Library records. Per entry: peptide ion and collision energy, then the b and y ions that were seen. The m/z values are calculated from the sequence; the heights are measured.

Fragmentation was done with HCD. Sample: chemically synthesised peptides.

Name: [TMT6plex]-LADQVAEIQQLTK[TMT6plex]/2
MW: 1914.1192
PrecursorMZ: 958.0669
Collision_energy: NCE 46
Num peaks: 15
343.254 39 b1+
376.276 19 y1+
414.291 20 b2+
477.323 16 y2+
529.318 100 b3+
590.407 7 y3+
657.377 51 b4+
718.466 3 y4+
756.445 23 b5+
827.482 18 b6+
846.525 2 y5+
956.525 17 b7+
959.609 1 y6+
1069.609 3 b8+
1197.668 1 b9+

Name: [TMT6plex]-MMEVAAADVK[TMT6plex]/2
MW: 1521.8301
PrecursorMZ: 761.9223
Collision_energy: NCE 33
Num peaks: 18
361.211 36 b1+
376.276 41 y1+
475.344 100 y2+
492.251 23 b2+
590.371 19 y3+
621.294 56 b3+
661.408 21 y4+
720.362 44 b4+
732.445 29 y5+
791.399 37 b5+
803.482 38 y6+
862.436 29 b6+
902.551 24 y7+
933.474 18 b7+
1031.593 18 y8+
1048.500 71 b8+
1147.569 12 b9+
1162.634 23 y9+

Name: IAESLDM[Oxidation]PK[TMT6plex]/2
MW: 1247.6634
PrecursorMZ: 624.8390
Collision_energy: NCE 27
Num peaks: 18
185.128 16 b2+
314.171 10 b3+
368.199 4 y4++
376.276 20 y1+
401.203 10 b4+
424.741 4 y5++
468.257 12 y6++
473.328 100 y2+
514.287 3 b5+
532.778 12 y7++
568.297 9 y8++
620.364 24 y3+
629.314 11 b6+
735.391 43 y4+
776.349 9 b7+
848.475 9 y5+
935.507 11 y6+
1064.550 5 y7+

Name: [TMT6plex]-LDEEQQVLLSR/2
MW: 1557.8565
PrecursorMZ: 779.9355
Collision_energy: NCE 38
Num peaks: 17
175.119 84 y1+
262.151 27 y2+
343.254 48 b1+
375.235 21 y3+
458.281 100 b2+
488.319 22 y4+
587.324 38 b3+
715.446 10 y6+
716.366 51 b4+
843.505 27 y7+
844.425 36 b5+
972.484 66 b6+
1071.552 34 b7+
1101.590 46 y9+
1184.636 18 b8+
1216.617 28 y10+
1297.720 3 b9+